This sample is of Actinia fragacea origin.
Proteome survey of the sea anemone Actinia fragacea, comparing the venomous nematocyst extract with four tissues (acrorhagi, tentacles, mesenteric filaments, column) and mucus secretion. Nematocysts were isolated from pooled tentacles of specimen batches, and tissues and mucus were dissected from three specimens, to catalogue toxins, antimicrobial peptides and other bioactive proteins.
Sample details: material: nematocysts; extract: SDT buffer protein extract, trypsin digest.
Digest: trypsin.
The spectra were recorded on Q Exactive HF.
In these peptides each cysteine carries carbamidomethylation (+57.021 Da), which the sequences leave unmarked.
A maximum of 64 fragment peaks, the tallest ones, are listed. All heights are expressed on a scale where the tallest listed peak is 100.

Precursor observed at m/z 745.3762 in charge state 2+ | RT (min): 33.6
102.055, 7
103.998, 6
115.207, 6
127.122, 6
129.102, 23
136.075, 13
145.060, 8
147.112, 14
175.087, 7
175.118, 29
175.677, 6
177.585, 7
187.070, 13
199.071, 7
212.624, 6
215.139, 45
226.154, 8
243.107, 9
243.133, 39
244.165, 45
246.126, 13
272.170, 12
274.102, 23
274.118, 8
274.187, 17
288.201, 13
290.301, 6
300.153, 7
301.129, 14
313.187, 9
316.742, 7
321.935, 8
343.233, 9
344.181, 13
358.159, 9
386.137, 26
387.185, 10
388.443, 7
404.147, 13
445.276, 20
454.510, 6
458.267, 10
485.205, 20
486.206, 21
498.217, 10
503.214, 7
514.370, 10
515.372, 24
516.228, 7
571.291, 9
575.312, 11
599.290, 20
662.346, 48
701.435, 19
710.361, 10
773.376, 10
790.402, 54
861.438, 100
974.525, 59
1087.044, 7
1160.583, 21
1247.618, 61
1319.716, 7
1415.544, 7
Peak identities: y1 = 175.118, y2 = 274.187, y5 = 575.312, y6 = 662.346, y7 = 790.402, y8 = 861.438, y9 = 974.525, y11 = 1160.583, y12 = 1247.618, b2 = 243.133, b4 = 387.185, b5 = 516.228, y7-NH3 = 773.376, b5-H2O = 498.217, a2 = 215.139, internal SG = 145.060, internal GE = 187.070, internal ESG = 274.102, internal GEL = 300.153, internal LAQ = 313.187, immonium E = 102.055
Candidate sequences:
- LESGELAQSTAEVR [confident, 99%]
Chemical formula: C61H104N18O25
Precursor error: -2.8 ppm
Explained intensity: 53%
Bonds covered: 10 of 13
Order taken from the database: L1-E2, T10-E12